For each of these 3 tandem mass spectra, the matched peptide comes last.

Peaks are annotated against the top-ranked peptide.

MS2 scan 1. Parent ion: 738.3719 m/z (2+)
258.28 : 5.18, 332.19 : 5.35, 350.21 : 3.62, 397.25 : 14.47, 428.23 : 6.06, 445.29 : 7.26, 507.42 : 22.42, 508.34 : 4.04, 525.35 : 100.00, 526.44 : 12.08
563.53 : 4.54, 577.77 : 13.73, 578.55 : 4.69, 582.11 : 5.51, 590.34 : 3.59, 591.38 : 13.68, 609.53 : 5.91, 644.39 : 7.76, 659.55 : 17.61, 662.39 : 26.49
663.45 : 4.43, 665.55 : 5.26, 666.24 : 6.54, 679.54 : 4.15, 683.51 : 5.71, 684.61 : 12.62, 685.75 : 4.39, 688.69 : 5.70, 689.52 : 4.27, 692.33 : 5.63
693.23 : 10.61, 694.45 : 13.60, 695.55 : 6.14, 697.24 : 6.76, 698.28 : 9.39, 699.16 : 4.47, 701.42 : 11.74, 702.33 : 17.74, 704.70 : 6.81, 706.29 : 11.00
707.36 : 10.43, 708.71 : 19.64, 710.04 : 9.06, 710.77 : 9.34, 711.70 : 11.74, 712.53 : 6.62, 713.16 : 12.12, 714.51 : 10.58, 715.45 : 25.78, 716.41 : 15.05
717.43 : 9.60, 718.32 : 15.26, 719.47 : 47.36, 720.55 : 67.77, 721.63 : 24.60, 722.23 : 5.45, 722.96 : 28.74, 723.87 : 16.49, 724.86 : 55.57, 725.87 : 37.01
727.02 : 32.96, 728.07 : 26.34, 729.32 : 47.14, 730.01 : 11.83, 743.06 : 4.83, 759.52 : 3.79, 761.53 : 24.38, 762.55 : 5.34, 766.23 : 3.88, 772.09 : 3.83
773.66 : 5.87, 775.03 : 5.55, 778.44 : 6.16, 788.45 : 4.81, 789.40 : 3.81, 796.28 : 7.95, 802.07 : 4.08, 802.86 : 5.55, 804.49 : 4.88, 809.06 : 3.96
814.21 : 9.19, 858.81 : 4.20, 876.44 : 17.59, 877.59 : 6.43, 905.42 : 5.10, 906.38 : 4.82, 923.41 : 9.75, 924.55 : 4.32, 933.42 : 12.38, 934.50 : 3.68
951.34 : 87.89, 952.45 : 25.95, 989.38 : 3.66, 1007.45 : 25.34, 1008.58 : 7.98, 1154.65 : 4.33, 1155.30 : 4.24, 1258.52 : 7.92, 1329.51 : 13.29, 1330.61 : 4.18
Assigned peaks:
428.23 y(4)
525.35 y(5) +P
662.39 y(6) +H
761.53 y(7) +V
876.44 y(8) +D
1007.45 y(9) +M
1154.65 y(10) +F
577.77 y(10)^2
659.55 y(11)^2 +Y
710.04 y(12)^2 +T
715.45 b(6)
814.21 b(7) +V
951.34 b(8) +H
1258.52 b(11) +PPL
1329.51 b(12) +A
507.42 y(5)-H2O
582.11 b(5)-H2O
697.24 b(6)-H2O
796.28 b(7)-H2O
933.42 b(8)-H2O
923.41 a(8)
729.32 parent-H2O^2
526.44 y(5)+i
663.45 y(6)+i
716.41 b(6)+i
762.55 y(7)+i
877.59 y(8)+i
934.50 b(8)-H2O+i
952.45 b(8)+i
1008.58 y(9)+i
1330.61 b(12)+i
Interpretation: GTYFMDVHPPLAK, very high, 99%
Modified residues: none
Protein's organism: Saccharomyces cerevisiae

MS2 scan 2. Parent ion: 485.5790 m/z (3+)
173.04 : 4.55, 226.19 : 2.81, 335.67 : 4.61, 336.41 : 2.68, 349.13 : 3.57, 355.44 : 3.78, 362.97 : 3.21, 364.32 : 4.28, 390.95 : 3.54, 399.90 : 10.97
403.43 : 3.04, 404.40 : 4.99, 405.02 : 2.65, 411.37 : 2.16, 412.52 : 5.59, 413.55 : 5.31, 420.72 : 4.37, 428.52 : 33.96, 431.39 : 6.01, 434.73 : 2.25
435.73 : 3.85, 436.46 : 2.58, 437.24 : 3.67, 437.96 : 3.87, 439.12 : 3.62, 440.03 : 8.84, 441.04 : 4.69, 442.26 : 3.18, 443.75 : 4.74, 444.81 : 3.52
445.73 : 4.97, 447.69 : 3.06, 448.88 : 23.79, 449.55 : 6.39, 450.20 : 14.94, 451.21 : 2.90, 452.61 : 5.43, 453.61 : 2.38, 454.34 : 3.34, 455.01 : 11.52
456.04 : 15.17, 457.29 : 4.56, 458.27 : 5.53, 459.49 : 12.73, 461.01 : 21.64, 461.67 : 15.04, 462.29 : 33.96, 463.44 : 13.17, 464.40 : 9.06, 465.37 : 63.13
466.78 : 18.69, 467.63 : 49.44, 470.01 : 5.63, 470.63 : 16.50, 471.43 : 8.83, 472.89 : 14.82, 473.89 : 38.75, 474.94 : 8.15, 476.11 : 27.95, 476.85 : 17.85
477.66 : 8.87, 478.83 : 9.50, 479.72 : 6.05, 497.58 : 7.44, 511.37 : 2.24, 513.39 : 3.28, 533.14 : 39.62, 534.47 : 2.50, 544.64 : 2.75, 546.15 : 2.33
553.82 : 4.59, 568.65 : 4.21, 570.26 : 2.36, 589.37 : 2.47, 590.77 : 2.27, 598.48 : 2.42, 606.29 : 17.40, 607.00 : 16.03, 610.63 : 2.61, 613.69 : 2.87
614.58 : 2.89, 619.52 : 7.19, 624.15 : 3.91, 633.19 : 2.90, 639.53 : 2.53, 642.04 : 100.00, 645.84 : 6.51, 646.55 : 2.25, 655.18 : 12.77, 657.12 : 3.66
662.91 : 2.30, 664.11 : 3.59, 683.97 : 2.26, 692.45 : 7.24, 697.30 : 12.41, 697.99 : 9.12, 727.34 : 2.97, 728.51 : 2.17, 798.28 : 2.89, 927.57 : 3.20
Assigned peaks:
349.13 y(3) +MAK
462.29 y(4) +I
727.34 y(7) +GHA
399.90 y(8)^2 +A
927.57 y(9) +E
606.29 y(11)^2 +FH
642.04 y(12)^2 +A
428.52 y(12)^3
173.04 b(2) +AT
461.67 b(9)^2
655.18 b(13)^2
533.14 y(5) or y(10)^2
463.44 y(4)+i
Interpretation: ATAFHEAGHAIMAK, very high, 99%
Modified residues: none
Protein's organism: Saccharomyces cerevisiae

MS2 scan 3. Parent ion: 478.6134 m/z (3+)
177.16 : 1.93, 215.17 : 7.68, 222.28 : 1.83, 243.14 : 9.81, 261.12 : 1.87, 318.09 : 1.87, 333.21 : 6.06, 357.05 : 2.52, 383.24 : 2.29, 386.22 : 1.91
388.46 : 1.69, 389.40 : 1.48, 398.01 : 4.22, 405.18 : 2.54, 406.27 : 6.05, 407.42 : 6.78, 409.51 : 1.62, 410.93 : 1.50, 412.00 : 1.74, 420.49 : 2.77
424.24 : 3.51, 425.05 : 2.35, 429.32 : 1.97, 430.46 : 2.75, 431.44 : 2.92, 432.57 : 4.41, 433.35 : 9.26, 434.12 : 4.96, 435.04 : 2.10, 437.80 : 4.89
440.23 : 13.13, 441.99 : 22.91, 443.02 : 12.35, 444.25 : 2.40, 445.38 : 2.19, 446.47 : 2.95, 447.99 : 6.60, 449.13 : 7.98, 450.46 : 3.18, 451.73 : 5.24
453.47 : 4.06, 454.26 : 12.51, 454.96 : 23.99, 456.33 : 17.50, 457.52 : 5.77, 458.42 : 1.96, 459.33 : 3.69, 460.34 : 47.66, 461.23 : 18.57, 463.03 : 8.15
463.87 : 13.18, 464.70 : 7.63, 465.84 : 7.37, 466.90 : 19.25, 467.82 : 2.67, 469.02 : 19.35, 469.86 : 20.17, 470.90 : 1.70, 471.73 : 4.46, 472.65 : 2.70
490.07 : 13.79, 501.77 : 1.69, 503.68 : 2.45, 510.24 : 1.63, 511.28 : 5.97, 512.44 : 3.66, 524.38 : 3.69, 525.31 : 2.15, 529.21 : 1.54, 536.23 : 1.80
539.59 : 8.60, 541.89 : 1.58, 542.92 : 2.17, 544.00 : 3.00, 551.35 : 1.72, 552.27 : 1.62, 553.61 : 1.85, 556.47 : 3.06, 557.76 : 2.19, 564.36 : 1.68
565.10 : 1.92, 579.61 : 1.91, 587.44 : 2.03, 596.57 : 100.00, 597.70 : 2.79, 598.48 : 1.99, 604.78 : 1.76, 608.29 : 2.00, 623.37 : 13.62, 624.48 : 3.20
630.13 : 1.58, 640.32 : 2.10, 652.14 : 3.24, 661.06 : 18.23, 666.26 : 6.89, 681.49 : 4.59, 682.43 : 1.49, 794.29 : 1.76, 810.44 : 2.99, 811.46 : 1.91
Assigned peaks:
383.24 y(3) +AHR
440.23 y(4) +G
511.28 y(5) +A
681.49 y(7) +GI
433.35 y(9)^2 +AI
490.07 y(10)^2 +L
539.59 y(11)^2 +V
596.57 y(12)^2 +N
661.06 y(13)^2 +E
243.14 b(2) +LE
357.05 b(3) +N
456.33 b(4) +V
640.32 b(6) +LA
810.44 b(8) +IG
623.37 b(6)-NH3
215.17 a(2)
457.52 b(4)+i
682.43 y(7)+i
811.46 b(8)+i
Interpretation: LENVLAIGIAGAHR, very high, 99%
Modified residues: none
Protein's organism: Saccharomyces cerevisiae

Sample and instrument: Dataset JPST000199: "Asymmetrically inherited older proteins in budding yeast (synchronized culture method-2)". The biological source of the sample is Saccharomyces cerevisiae. Sample conditions: run type: fraction series; material: daughter cells; time: one synchronized cell cycle from virgin G1 cells; fraction: 17. The protein sample was treated with trypsin for digestion. Which instrument? LTQ Orbitrap. MS2 resolution: low (0.5 m/z tolerance).